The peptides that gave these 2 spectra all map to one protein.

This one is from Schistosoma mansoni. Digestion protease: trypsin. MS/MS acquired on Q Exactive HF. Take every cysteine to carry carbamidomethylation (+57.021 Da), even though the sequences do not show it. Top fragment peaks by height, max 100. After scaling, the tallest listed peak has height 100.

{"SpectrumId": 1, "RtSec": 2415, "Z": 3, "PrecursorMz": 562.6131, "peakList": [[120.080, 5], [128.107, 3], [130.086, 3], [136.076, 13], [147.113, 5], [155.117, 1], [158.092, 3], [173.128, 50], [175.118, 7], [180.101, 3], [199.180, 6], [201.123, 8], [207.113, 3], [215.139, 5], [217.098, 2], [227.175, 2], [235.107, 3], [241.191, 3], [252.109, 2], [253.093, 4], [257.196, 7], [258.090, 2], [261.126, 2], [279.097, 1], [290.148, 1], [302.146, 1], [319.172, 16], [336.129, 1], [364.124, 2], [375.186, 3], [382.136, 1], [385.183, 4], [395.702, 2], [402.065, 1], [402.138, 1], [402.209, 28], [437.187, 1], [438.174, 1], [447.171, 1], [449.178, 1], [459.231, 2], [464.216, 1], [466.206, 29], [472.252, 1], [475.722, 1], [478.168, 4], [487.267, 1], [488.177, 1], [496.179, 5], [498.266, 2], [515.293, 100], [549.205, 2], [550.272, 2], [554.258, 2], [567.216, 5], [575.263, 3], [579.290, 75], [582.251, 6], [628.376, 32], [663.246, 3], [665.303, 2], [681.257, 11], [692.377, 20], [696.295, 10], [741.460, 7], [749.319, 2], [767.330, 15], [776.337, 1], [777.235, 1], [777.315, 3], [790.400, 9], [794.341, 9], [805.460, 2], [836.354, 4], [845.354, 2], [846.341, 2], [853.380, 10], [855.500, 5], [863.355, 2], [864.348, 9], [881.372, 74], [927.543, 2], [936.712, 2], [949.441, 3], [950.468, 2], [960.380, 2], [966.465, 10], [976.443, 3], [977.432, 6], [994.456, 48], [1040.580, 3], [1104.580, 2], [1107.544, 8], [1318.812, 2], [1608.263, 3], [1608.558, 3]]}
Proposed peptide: SIEDHNANLIIM(ox)GSR (99%)
Ion assignments: 175.118 -> y1, 319.172 -> y3, 466.206 -> y4, 579.290 -> y5, 290.148 -> y5++, 692.377 -> y6, 805.460 -> y7, 1104.580 -> y10, 201.123 -> b2, 582.251 -> b5, 696.295 -> b6, 767.330 -> b7, 881.372 -> b8, 994.456 -> b9, 1107.544 -> b10, 158.092 -> y1-NH3, 302.146 -> y3-NH3, 402.209 -> y4-CH4SO, 449.178 -> y4-NH3, 515.293 -> y5-CH4SO, 628.376 -> y6-CH4SO, 741.460 -> y7-CH4SO, 855.500 -> y8-CH4SO, 1040.580 -> y10-CH4SO, 749.319 -> b7-H2O, 863.355 -> b8-H2O, 864.348 -> b8-NH3, 976.443 -> b9-H2O, 977.432 -> b9-NH3, 173.128 -> a2, 554.258 -> a5, 853.380 -> a8, 966.465 -> a9, 199.180 -> LI-CO internal, 227.175 -> LI internal, 252.109 -> HN internal, 253.093 -> DH internal, 261.126 -> IM(ox) internal, 364.124 -> EDH-H2O internal, 382.136 -> EDH internal, 437.187 -> HNAN internal, 438.174 -> DHNA internal, 496.179 -> EDHN internal

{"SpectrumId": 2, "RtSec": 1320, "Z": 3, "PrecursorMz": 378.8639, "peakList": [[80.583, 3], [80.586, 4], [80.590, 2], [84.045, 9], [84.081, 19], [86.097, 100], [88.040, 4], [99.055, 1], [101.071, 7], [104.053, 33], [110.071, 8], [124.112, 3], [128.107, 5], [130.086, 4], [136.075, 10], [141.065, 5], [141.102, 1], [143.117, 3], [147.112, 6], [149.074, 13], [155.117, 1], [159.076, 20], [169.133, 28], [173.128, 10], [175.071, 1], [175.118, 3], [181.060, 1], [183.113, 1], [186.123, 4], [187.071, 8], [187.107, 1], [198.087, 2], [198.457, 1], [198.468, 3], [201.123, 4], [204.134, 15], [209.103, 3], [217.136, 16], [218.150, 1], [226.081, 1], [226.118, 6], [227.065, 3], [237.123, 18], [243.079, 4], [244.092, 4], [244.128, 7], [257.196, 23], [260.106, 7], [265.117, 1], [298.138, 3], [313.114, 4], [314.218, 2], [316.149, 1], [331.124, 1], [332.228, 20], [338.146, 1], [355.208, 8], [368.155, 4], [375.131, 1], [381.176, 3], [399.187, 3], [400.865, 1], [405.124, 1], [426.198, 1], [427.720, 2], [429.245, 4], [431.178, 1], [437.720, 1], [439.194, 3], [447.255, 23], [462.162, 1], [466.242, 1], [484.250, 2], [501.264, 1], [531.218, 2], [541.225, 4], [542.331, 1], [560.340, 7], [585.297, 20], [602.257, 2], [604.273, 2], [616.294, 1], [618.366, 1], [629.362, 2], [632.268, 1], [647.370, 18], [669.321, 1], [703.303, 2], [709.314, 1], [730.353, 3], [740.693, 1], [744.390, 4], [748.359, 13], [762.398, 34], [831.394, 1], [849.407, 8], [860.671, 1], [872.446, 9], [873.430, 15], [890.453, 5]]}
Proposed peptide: IMQDSIDKGK (99%)
Ion assignments: 147.112 -> y1, 204.134 -> y2, 332.228 -> y3, 447.255 -> y4, 560.340 -> y5, 647.370 -> y6, 762.398 -> y7, 890.453 -> y8, 130.086 -> y1-NH3, 186.123 -> y2-H2O, 187.107 -> y2-NH3, 314.218 -> y3-H2O, 429.245 -> y4-H2O, 542.331 -> y5-H2O, 629.362 -> y6-H2O, 744.390 -> y7-H2O, 872.446 -> y8-H2O, 873.430 -> y8-NH3, 217.136 -> a2, 173.128 -> SI-CO internal, 183.113 -> SI-H2O internal, 201.123 -> SI internal, 244.092 -> QD internal, 244.128 -> DK internal, 260.106 -> MQ internal, 298.138 -> DSI-H2O internal, 313.114 -> QDS-H2O internal, 316.149 -> DSI internal, 331.124 -> QDS internal, 375.131 -> MQD internal, 431.178 -> DSID internal, 462.162 -> MQDS internal, 84.045 -> Q-NH3 immonium, 84.081 -> K-NH3 immonium, 86.097 -> L/I immonium, 88.040 -> D immonium, 101.071 -> Q immonium, 104.053 -> M immonium
Likely co-fragmented peptide: DAVTYTEHAK (3+, m/z 378.85): 187.071 -> b2, 218.150 -> y2, 355.208 -> y3, 484.250 -> y4, 585.297 -> y5, 748.359 -> y6, 849.407 -> y7

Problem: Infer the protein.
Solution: Smp_202690 (A0A3Q0KV25).

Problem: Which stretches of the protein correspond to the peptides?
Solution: IMQDSIDKGK (69-78), SIEDHNANLIIMGSR (112-126).

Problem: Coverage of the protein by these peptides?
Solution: The coverage comes to 25 of 157 residues, or 16%.